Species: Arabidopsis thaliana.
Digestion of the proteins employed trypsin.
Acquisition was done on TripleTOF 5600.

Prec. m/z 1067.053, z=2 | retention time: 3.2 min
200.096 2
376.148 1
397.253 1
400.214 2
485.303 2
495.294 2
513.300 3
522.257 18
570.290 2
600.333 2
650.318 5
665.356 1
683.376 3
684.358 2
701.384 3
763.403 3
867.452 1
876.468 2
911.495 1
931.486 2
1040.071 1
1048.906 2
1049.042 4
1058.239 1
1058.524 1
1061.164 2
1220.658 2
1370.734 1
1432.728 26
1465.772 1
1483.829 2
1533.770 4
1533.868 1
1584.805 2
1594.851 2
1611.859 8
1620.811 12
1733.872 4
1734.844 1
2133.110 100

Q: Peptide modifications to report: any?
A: Negative.

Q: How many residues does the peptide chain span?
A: Residues: 20.

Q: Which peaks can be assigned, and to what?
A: y4 (522.257), y5 (650.318), y6 (763.403), y7 (876.468), y11 (1220.658), y13 (1432.728), y14 (1533.770), y15 (1620.811), y16 (1733.872), y16 2+ (867.452), y17 2+ (931.486), b4 (400.214), b5 (513.300), b6 (600.333), b7 (701.384), b14 (1370.734), b15 (1483.829), b16 (1611.859), b5-H2O (495.294), b7-H2O (683.376), b7-NH3 (684.358), b15-H2O (1465.772), b16-NH3 (1594.851), prec-NH3 2+ (1058.524), prec (2133.110), PYD internal (376.148)

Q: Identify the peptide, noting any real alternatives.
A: SIAQISTPDGSSLLLQPYDK 99%

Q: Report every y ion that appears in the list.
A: y4, y5, y6, y7, y11, y13, y14, y15, y16 and y17.